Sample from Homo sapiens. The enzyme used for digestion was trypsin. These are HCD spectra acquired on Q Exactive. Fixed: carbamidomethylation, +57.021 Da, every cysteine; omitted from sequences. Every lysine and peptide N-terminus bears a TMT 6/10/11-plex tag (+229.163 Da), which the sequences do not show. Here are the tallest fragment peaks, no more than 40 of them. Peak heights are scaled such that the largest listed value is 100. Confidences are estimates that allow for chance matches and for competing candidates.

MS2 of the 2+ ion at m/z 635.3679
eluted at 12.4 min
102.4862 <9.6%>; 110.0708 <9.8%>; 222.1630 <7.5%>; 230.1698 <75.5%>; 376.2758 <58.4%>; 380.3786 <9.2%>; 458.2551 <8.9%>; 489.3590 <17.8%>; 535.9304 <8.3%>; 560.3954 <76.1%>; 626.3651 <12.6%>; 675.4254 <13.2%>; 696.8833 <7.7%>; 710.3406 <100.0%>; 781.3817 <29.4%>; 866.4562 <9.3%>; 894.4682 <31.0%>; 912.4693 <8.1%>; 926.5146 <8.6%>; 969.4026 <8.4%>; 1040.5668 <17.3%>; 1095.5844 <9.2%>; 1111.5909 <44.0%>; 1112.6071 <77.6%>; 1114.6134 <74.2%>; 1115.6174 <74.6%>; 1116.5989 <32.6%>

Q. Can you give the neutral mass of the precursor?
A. 1268.721 Da, where the mass equals 2 times (m/z − 1.00728).

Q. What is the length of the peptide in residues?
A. Its length is 9 residues.

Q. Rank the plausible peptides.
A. GGGGHDALK
How sure: confident, 99%
Not ruled out: n/a

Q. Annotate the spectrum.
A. 710.3406 [b(6)], 560.3954 [y(3)], 230.1698 [cleaved tag], 376.2758 [y(1)], 894.4682 [b(8)], 781.3817 [b(7)], 489.3590 [y(2)], 675.4254 [y(4)], 626.3651 [precursor-H2O^2], 110.0708 [Imm-H], 458.2551 [b(4)], 926.5146 [y(7)]